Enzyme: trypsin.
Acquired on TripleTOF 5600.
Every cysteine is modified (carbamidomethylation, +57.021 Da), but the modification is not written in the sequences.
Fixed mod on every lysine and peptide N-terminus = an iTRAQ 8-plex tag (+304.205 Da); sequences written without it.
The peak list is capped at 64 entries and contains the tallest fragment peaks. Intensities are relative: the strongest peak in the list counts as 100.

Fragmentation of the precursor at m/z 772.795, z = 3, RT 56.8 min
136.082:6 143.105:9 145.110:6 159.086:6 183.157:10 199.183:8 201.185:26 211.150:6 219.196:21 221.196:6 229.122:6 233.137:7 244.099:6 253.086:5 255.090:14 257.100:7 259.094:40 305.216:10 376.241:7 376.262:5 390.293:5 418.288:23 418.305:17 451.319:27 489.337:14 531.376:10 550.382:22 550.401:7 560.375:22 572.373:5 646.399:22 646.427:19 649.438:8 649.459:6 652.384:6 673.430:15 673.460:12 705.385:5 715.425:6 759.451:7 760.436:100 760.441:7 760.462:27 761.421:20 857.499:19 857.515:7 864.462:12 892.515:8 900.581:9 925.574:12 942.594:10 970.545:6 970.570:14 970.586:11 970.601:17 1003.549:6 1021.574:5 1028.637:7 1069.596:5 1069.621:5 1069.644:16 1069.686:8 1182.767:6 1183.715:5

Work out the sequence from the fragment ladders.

The precursor, m/z 772.795 with charge state 3+, has neutral mass 2315.363 Da.

y series read C-terminus first; origin at water plus a proton (19.018):
y1 451.319: +432.301 = K(+304.21)
y2 550.382: +99.063 = V
y3 649.459: +99.077 = V
y ion 1021.574: +372.115 = an unassigned stretch
Intact peptide (MH+) less the final y ion: 1294.80 = an unassigned stretch

b series (read from the N-terminus; start 1.007, a proton):
b1 418.305: +417.298 = L/I with the terminal +304.21
b2 531.376: +113.071 = L/I
b3 646.399: +115.023 = D
b4 760.441: +114.042 = N
b5 857.499: +97.058 = P
b6 970.586: +113.087 = L/I
b7 1069.644: +99.058 = V

b 1069.644 plus y 1021.574 differs from the neutral mass plus two protons by 226.16 = maybe L/I + L/I

Together the steps give LLDNPLV<226.16><372.115>VVK, with each open stretch written as its mass. L is written for L/I.

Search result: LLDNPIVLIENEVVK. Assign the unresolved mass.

LI accounts for the 226.16 gap (calc. 226.168).
ENE accounts for the 372.115 gap (calc. 372.128).
Its calculated mass is 2315.393 Da, and the precursor gives 2315.363.

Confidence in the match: 99%
Peak identities:
390.293 → a1
418.305 → b1
451.319 → y1
531.376 → b2
550.382 → y2
646.399 → b3
649.459 → y3
760.441 → b4
857.499 → b5
892.515 → y5
970.586 → b6
1003.549 → y6-H2O
1021.574 → y6
1069.644 → b7